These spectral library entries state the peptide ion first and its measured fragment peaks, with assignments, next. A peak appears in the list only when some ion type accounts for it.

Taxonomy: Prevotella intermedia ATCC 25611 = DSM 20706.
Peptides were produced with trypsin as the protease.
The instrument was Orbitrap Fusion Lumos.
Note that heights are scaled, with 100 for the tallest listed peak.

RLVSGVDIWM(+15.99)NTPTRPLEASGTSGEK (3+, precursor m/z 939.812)
129.102 → 27 (y(1)-H2O)
130.086 → 12 (y(1)-NH3)
147.112 → 26 (y(1))
159.091 → 12 (imm. W)
258.144 → 7 (y(2)-H2O)
276.155 → 5 (y(2))
333.177 → 19 (y(3))
420.209 → 14 (y(4))
521.256 → 4 (y(5))
578.278 → 5 (y(6))
612.383 → 5 (b(6))
665.308 → 5 (y(7))
710.382 → 8 (b(7)-NH3)
715.367 → 6 (y(14)^2)
727.409 → 53 (b(7))
736.346 → 7 (y(8))
840.491 → 22 (b(8))
871.949 → 4 (b(15)^2)
918.477 → 100 (prec-CH4SO^3)
933.809 → 6 (prec-H2O^3)
934.140 → 21 (prec-NH3^3)
998.575 → 13 (a(9))
1009.545 → 6 (b(9)-NH3)
1014.010 → 7 (y(19)-CH4SO^2)
1026.571 → 11 (b(9))
1041.547 → 7 (b(18)^2)
1046.011 → 5 (y(19)^2)
1075.526 → 9 (y(11))
1077.061 → 5 (b(19)^2)
1109.606 → 4 (b(10)-CH4SO)
1322.152 → 3 (y(25)-H2O^2)
1336.159 → 3 (b(25)^2)
1336.661 → 10 (b(25)^2 iso1)
1412.696 → 4 (y(14)-NH3)
1429.724 → 9 (y(14))
Reliability: 0.99

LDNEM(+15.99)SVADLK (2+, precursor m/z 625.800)
87.055 → 8 (imm. N)
88.039 → 7 (imm. D)
129.102 → 57 (y(1)-H2O)
130.086 → 19 (y(1)-NH3)
143.117 → 7 (VA-CO internal)
147.112 → 53 (y(1))
169.097 → 4 (SV-H2O internal)
171.113 → 5 (VA internal)
187.107 → 6 (SV internal)
201.123 → 41 (a(2))
216.097 → 10 (NE-CO internal)
226.082 → 8 (NE-H2O internal)
229.118 → 51 (b(2))
230.077 → 13 (DN internal)
242.186 → 7 (y(2)-H2O)
244.092 → 14 (NE internal)
259.074 → 5 (EM(+15.99)-H2O internal)
260.197 → 100 (y(2))
277.085 → 6 (EM(+15.99) internal)
286.139 → 4 (VAD internal)
325.151 → 5 (b(3)-H2O)
326.135 → 5 (b(3)-NH3)
343.161 → 14 (b(3))
357.214 → 4 (y(3)-H2O)
359.120 → 8 (DNE internal)
373.171 → 7 (SVAD internal)
375.224 → 29 (y(3))
391.128 → 9 (NEM(+15.99) internal)
428.250 → 4 (y(4)-H2O)
444.209 → 5 (a(4))
446.261 → 59 (y(4))
472.203 → 13 (b(4))
545.329 → 20 (y(5))
614.351 → 7 (y(6)-H2O)
617.288 → 6 (prec-NH3^2)
632.361 → 67 (y(6))
715.398 → 35 (y(7)-CH4SO)
779.396 → 43 (y(7))
844.439 → 17 (y(8)-CH4SO)
890.427 → 10 (y(8)-H2O)
908.440 → 22 (y(8))
958.482 → 23 (y(9)-CH4SO)
1005.460 → 6 (y(9)-NH3)
1022.481 → 31 (y(9))
1073.510 → 25 (y(10)-CH4SO)
1120.480 → 10 (y(10)-NH3)
1137.509 → 24 (y(10))
Reliability: 0.99

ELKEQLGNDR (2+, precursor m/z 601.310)
86.096 → 4 (imm. L/I)
101.107 → 2 (imm. K)
102.055 → 3 (a(1))
112.087 → 3 (imm. R-NH3)
158.092 → 3 (y(1)-NH3)
175.119 → 30 (y(1))
215.139 → 32 (a(2))
225.123 → 4 (b(2)-H2O)
240.098 → 2 (EQ-H2O internal)
240.134 → 10 (KE-H2O internal)
242.186 → 6 (LK internal)
243.134 → 3 (b(2))
258.109 → 3 (EQ internal)
258.145 → 8 (KE internal)
273.119 → 2 (y(2)-NH3)
290.146 → 4 (y(2))
342.674 → 2 (y(6)-H2O^2)
353.218 → 5 (b(3)-H2O)
368.193 → 2 (KEQ-H2O internal)
371.229 → 4 (b(3))
386.204 → 2 (KEQ internal)
387.161 → 1 (y(3)-NH3)
404.189 → 4 (y(3))
444.184 → 3 (y(4)-NH3)
461.210 → 57 (y(4))
471.243 → 2 (y(8)-H2O^2)
471.736 → 10 (y(8)-NH3^2)
480.249 → 64 (y(8)^2)
482.261 → 21 (b(4)-H2O)
499.287 → 4 (LKEQ internal)
500.272 → 11 (b(4))
527.787 → 2 (y(9)-H2O^2)
536.791 → 14 (y(9)^2)
557.268 → 3 (y(5)-NH3)
574.294 → 44 (y(5))
592.306 → 78 (prec-H2O^2)
610.319 → 5 (b(5)-H2O)
628.330 → 3 (b(5))
684.342 → 7 (y(6)-H2O)
685.327 → 13 (y(6)-NH3)
702.352 → 65 (y(6))
723.403 → 3 (b(6)-H2O)
813.384 → 12 (y(7)-H2O)
831.395 → 100 (y(7))
942.464 → 3 (y(8)-NH3)
959.489 → 32 (y(8))
1027.499 → 2 (b(9))
Reliability: 0.99

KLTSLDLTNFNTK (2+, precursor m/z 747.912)
120.081 → 11 (imm. F)
129.102 → 100 (y(1)-H2O)
130.086 → 7 (y(1)-NH3)
147.113 → 22 (y(1))
224.176 → 8 (b(2)-H2O)
242.186 → 22 (b(2))
248.160 → 9 (y(2))
316.151 → 9 (SLD internal)
329.183 → 11 (LTN internal)
345.177 → 14 (y(3)-NH3)
362.204 → 16 (y(3))
509.270 → 13 (y(4))
623.313 → 15 (y(5))
658.376 → 11 (b(6))
724.361 → 18 (y(6))
739.407 → 10 (prec-NH3^2)
837.449 → 19 (y(7))
952.476 → 24 (y(8))
1152.592 → 16 (y(10))
1253.643 → 46 (y(11))
Reliability: 0.99

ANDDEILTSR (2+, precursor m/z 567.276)
86.096 → 53 (imm. L/I)
175.119 → 51 (y(1))
186.087 → 27 (b(2))
284.088 → 31 (b(3)-NH3)
363.199 → 68 (y(3))
476.283 → 100 (y(4))
589.368 → 83 (y(5))
718.412 → 51 (y(6))
833.435 → 61 (y(7))
948.463 → 76 (y(8))
Reliability: 0.99